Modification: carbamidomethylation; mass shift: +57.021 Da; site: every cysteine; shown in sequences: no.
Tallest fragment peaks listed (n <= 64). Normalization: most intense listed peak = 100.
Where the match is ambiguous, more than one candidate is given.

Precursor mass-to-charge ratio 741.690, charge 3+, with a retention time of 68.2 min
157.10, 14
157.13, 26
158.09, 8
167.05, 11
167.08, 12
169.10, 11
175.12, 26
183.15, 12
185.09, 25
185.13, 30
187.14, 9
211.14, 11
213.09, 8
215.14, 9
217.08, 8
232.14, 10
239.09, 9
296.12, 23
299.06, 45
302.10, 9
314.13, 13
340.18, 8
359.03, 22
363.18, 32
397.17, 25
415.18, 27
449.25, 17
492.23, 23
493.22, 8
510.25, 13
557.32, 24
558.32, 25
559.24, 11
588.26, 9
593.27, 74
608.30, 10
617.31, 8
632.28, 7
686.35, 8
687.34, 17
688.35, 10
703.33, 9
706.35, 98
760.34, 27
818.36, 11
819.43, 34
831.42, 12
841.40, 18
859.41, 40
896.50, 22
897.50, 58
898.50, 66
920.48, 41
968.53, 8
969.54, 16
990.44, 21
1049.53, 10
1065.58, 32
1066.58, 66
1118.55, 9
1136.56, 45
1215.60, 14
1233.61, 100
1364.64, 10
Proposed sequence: ATKDSEAGVMPSETLLTEMGR
ID confidence: 99%
Modifications: none
Monoisotopic mass: 2222.0559 Da
Explained intensity: 57%
Cleavages seen: 15 of 20
From protein: YCII-related domain-containing protein (NITMOv2_0432, A0A0K2G7D6)
Residues whose order the peaks leave open: A1-E6
Fragment matches: int GV (157.10) | y1-NH3 (158.09) | int PS-H2O (167.08) | y1 (175.12) | int PS (185.09) | int TL-CO (187.14) | int TL (215.14) | int SE (217.08) | y2 (232.14) | int PSE-H2O (296.12) | int PSE (314.13) | y3 (363.18) | int PSET (415.18) | y4 (492.23) | y5 (593.27) | y11-H2O++ (608.30) | y11++ (617.31) | b6 (632.28) | y6-H2O (688.35) | b7 (703.33) | y6 (706.35) | b8 (760.34) | y7 (819.43) | a9 (831.42) | b9-H2O (841.40) | b9 (859.41) | y8 (920.48) | b10 (990.44) | y9 (1049.53) | y10-H2O (1118.55) | y10 (1136.56) | y11-H2O (1215.60) | y11 (1233.61) | y12 (1364.64)

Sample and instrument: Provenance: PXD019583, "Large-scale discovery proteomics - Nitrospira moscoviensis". Origin (species): Nitrospira moscoviensis. Experimental condition: run type: fraction series; strain: M-1; genome: NZ_CP011801.1; material: cells; medium: NOB mineral salts medium with nitrite; setting: membrane bioreactor, steady state; extract: soluble protein fraction, high pH reversed-phase fractionated; fraction: high pH fraction 4. Proteolysis: trypsin. Instrument: Q Exactive.